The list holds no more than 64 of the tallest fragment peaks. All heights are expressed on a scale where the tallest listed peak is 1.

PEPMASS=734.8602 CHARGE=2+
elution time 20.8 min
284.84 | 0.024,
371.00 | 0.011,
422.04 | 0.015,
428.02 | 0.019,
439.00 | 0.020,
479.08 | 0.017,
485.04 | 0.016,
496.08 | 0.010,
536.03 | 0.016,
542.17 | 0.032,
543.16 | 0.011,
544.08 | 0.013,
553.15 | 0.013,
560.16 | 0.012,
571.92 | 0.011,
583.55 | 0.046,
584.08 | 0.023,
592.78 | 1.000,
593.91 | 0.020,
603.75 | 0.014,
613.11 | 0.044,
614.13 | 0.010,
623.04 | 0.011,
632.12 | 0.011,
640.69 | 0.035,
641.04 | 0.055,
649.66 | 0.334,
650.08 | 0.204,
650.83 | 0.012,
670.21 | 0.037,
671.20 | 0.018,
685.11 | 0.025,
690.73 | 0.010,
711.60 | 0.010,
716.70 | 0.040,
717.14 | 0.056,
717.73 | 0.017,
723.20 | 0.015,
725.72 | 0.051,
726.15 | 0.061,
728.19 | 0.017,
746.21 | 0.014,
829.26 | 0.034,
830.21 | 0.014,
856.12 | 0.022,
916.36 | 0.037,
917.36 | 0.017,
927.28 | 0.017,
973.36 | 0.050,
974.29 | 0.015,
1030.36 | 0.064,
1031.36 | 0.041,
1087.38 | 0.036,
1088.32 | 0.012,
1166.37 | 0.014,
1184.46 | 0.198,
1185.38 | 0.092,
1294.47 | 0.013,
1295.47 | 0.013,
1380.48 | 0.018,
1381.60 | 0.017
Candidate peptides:
#1 VANPGGGSTDAGGGPVR, probability 99%
Formula: C59H97N21O23
Theoretical neutral mass: 1467.7066 Da
Intensity explained: 69%
Bond coverage: 10 of 16
Observed mass: 1467.706 Da
Residues the ladder does not order: T9-D10, G12-R17
Fragment assignments: 542.17 is y_6+ | 613.11 is y_7+ | 829.26 is y_9+ | 916.36 is y_10+ | 973.36 is y_11+ | 1030.36 is y_12+ | 1087.38 is y_13+ | 1184.46 is y_14+ | 592.78 is y_14++ | 649.66 is y_15++ | 685.11 is y_16++ | 856.12 is b_10+ | 640.69 is y_15-H2O++ | 725.72 is precursor-H2O++ | 543.16 is y_6+ iso1 | 614.13 is y_7+ iso1 | 830.21 is y_9+ iso1 | 917.36 is y_10+ iso1 | 974.29 is y_11+ iso1 | 1031.36 is y_12+ iso1 | 1088.32 is y_13+ iso1 | 1185.38 is y_14+ iso1

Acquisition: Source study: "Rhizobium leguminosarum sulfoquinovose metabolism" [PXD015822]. The sample originates from Rhizobium cf. leguminosarum. Sample conditions: material: whole cell lysate; treatment: sulfoquinovose. Enzyme: trypsin. The fragmentation method was CID, and the measurements were made on LTQ Orbitrap Elite. Fragment masses are of low resolution, good to about 0.5 m/z.